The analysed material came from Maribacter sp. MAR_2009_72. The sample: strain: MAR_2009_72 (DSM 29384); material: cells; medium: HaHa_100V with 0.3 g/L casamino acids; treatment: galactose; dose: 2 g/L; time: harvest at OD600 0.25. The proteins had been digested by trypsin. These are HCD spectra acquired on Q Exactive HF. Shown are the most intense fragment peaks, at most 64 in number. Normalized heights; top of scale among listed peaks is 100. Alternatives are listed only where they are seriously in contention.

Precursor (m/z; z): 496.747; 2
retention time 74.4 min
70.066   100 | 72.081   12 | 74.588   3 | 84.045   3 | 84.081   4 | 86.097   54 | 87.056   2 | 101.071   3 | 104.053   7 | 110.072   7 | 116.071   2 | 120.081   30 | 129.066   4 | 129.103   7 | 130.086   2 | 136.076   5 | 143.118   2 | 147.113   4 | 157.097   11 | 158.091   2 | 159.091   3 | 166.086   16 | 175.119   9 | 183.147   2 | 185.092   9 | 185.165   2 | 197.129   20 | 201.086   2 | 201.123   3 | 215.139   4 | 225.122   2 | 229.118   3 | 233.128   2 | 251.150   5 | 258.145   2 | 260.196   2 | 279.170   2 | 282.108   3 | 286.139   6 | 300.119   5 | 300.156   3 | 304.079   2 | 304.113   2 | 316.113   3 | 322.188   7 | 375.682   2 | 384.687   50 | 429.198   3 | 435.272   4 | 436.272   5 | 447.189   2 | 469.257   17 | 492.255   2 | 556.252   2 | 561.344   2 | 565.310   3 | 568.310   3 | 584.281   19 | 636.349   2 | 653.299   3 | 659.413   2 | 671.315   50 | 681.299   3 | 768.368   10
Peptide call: [Gln->pyro-Glu]-QIPSDFFR
How sure: confident
Could also be: nothing close
Modified residues: cyclisation to pyroglutamate on the N-terminus
Elemental formula: C47H65N11O13
Intensity explained: 64%
Explained peaks: immonium P at 70.07 | a1 at 84.05 | immonium L/I at 86.10 | immonium Q at 101.07 | immonium F at 120.08 | int PS-CO at 157.10 | y1-NH3 at 158.09 | y1 at 175.12 | int PS at 185.09 | a2 at 197.13 | b2 at 225.12 | int PSD-H2O at 282.11 | int PSD at 300.12 | y2 at 322.19 | y6-H2O(2+) at 375.68 | y6(2+) at 384.69 | int PSDF at 447.19 | y3 at 469.26 | y4 at 584.28 | b6-H2O at 653.30 | y6 at 768.37